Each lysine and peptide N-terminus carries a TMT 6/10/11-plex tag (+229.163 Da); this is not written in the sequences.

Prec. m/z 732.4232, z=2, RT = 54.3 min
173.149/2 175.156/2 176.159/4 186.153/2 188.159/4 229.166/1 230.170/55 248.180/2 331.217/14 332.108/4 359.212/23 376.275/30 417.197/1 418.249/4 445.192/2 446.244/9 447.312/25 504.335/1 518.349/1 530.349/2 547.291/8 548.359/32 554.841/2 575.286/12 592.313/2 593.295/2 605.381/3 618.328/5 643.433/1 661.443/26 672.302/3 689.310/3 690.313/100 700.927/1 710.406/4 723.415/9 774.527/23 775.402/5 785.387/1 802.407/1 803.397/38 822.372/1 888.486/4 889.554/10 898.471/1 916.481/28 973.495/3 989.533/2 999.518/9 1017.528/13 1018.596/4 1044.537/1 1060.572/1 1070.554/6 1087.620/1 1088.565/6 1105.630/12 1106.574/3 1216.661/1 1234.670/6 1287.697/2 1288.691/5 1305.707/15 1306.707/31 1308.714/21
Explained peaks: y1 +K at 376.28, y2 +A at 447.31, y3 +T at 548.36, y4 +L at 661.44, y5 +I at 774.53, y6 +D at 889.55, y7 +E at 1018.60, y8 +S at 1105.63, b1 +E at 359.21, b2 +S at 446.24, b3 +E at 575.29, b4 +D at 690.31, b5 +I at 803.40, b6 +L at 916.48, b7 +T at 1017.53, b8 +A at 1088.57, y3-H2O at 530.35, y4-H2O at 643.43, y8-H2O at 1087.62, b4-H2O at 672.30, b5-H2O at 785.39, b6-H2O at 898.47, b7-H2O at 999.52, b8-H2O at 1070.55, a1 at 331.22, a2 at 418.25, a3 at 547.29, a5 at 775.40, a6 at 888.49, a7 at 989.53, a8 at 1060.57, p-H2O^2 at 723.42, int(SED) at 332.11, int(SEDI) at 445.19, cleaved tag at 230.17
Best hit: ESEDILTAK
Confidence in the match: 99%
PTMs: only the fixed ones; Formula: C58[13C]8H112N12[15N]2O22; Mass error: +2.3 ppm; Explained intensity: 80%; Bonds covered: 8 of 8; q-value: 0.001; Protein's organism: Drosophila melanogaster; Measured neutral mass: 1462.832 Da

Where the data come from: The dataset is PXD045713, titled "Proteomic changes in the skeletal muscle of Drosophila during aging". The sample derives from Drosophila melanogaster. The sample: run type: fraction series; strain: w1118; material: thorax (skeletal muscle), male; mixed conditions: age 1 week and 8 weeks; fraction: 3. Digested with trypsin. Instrument: Orbitrap Fusion (fragmentation by HCD).